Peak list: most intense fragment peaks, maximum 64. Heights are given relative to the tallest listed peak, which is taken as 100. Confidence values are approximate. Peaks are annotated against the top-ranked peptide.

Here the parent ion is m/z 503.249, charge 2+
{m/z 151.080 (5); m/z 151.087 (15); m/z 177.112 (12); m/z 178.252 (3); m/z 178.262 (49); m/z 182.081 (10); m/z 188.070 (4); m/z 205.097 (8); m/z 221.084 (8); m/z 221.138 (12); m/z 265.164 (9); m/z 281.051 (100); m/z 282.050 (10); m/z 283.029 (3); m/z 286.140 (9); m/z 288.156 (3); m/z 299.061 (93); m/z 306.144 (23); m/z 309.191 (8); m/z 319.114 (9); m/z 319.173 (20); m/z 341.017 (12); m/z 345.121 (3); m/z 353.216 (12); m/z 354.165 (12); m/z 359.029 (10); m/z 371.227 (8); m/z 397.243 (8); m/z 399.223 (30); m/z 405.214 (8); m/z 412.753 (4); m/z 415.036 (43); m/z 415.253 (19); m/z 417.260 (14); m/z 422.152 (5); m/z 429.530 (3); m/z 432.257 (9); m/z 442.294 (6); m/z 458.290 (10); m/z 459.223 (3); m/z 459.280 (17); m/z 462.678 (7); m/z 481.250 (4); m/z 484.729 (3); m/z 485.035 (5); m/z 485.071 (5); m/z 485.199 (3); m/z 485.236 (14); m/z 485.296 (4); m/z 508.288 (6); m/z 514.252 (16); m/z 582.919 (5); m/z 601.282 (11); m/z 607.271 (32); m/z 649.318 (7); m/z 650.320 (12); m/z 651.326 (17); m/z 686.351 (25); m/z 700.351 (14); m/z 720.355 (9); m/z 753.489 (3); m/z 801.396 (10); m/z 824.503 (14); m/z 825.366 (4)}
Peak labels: 607.271 y5, 399.223 b4, 306.144 y2, 514.252 b5, 700.351 b7, 601.282 b6, 801.396 b8, 720.355 y6, 286.140 b3, 405.214 y3, 371.227 a4, 205.097 y1
Candidate: GEVIDSVTW, probability 99%
Modified residues: none
Chemical formula: C45H68N10O16
Cleavages seen: 6 of 8
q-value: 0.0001
Source protein: Heparanase (HPSE, Q9Y251)
Protein positions: 287-295
Residues whose order the peaks leave open: G1-V3

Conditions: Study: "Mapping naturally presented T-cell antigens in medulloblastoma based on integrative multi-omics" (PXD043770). The sample originates from Homo sapiens. Undigested sample; no protease applied. Spectra were recorded on Orbitrap Fusion Lumos using CID fragmentation.